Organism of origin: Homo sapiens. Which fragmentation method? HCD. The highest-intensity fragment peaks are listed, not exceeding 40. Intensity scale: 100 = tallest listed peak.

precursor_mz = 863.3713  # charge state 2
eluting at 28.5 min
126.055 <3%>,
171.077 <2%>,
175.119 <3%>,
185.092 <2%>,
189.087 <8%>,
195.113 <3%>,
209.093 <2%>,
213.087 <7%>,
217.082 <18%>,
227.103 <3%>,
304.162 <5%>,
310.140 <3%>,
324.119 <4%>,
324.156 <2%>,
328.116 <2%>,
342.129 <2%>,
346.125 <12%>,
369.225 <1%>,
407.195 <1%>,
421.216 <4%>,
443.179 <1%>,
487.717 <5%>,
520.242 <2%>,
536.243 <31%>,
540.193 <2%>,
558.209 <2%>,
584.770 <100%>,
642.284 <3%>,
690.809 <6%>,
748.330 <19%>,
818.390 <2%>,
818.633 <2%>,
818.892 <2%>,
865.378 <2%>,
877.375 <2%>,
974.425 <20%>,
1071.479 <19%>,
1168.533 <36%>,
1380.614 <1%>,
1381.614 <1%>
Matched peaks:
175.119  y1+
304.162  y2+
520.242  y4+
748.330  y6+
877.375  y7+
974.425  y8+
487.717  y8++
1071.479  y9+
536.243  y9++
1168.533  y10+
584.770  y10++
642.284  y11++
1380.614  y12+
690.809  y12++
217.082  b2+
346.125  b3+
443.179  b4+
558.209  b5+
328.116  b3-H2O+
540.193  b5-H2O+
189.087  a2+
185.092  internal PD-CO
195.113  internal PP
209.093  internal EP-H2O
213.087  internal PD
227.103  internal EP
310.140  internal PDP
324.119  internal EPD-H2O
324.156  internal PPE
342.129  internal EPD
407.195  internal PDPP
1381.614  y12+ iso1
Assignment: SEEPDPPPEPMSEER (firm)
Chemical formula: C71H108N18O30S
Calculated monoisotopic mass: 1724.7199 Da
Share of listed intensity explained: 95%
From protein: Hsp70-binding protein 1 (HSPBP1, Q9NZL4)
Residues: 57-71
Precursor neutral mass: 1724.728 Da
Stretches of unproven order: S1-E2, P10-M11, S12-E13